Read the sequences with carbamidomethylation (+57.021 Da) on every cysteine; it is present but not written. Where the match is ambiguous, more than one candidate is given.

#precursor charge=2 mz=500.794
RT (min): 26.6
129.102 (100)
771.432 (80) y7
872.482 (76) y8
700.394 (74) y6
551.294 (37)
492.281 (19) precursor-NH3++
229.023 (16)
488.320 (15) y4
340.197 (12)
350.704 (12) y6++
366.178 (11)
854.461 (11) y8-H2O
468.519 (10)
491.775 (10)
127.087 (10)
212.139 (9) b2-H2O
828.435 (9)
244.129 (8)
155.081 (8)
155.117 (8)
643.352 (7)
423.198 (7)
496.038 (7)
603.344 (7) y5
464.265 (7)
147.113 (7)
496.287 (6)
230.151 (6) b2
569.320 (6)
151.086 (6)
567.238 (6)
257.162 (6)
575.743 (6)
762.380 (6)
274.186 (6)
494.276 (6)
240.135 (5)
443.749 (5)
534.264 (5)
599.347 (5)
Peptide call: KTAPDVLRT (99%)
Modifications: none | Chemical formula: C43H77N13O14 | Calculated monoisotopic mass: 999.5713 Da | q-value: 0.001 | Source protein: Receptor-type tyrosine-protein phosphatase delta (PTPRD, P23468) | Position in protein: 1102-1110 | Species: Homo sapiens | Neutral mass: 999.573 Da | Order not shown by the fragments: V6-T9

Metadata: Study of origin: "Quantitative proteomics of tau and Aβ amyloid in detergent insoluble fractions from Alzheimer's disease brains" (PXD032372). The sample originates from Homo sapiens. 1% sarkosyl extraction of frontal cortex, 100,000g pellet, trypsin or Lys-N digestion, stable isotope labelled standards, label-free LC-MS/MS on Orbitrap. Sample conditions: material: frontal cortex; clinical group: Alzheimer's disease. For digestion, Lys-N was used. Spectra were recorded on Orbitrap Eclipse using HCD fragmentation.